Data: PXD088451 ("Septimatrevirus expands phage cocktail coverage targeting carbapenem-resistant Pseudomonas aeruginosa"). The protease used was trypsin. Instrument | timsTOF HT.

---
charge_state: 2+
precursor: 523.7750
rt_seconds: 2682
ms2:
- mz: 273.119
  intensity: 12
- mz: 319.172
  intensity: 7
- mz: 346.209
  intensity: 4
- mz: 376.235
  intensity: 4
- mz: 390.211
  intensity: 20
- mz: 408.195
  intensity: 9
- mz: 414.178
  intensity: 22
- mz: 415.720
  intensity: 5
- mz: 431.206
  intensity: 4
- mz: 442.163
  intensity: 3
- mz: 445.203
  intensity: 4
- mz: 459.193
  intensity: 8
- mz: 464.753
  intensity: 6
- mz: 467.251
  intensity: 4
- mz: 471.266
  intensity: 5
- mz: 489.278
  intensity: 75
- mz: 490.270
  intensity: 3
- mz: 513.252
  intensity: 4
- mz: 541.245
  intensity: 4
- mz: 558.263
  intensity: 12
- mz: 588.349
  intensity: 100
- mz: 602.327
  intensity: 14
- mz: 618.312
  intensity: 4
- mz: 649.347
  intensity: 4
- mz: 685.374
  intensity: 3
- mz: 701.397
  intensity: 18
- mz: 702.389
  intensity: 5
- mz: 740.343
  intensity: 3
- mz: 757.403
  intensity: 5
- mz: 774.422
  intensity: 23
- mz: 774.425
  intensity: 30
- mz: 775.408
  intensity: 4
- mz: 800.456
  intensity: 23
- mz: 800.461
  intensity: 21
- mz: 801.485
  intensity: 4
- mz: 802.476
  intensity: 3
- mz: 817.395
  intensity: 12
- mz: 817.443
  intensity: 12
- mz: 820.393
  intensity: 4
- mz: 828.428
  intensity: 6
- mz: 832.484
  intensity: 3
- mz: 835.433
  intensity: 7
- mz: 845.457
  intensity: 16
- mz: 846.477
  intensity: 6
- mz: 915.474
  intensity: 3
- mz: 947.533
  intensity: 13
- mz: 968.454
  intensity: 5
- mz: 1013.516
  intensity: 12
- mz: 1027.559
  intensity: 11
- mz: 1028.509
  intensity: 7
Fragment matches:
y6	588.349
y5	489.278
y7	774.425
y4	390.211
y8	845.457
b5	558.263
b3	273.119
b4	459.193
y3	319.172
y8-17	828.428
y7-17	757.403
y5-18	471.266
a4	431.206
b5-17	541.245
Best hit: SNAWVVAGSR
Confidence: very strong
Mods: none; Chemical formula: C45H71N15O14; Monoisotopic mass: 1045.5305 Da; Share of listed intensity explained: 51%; Cleavages seen: 6 of 9; Observed mass: 1045.535 Da; Termini: one end was not made by the enzyme; Residues whose order the peaks leave open: S1-N2, G8-R10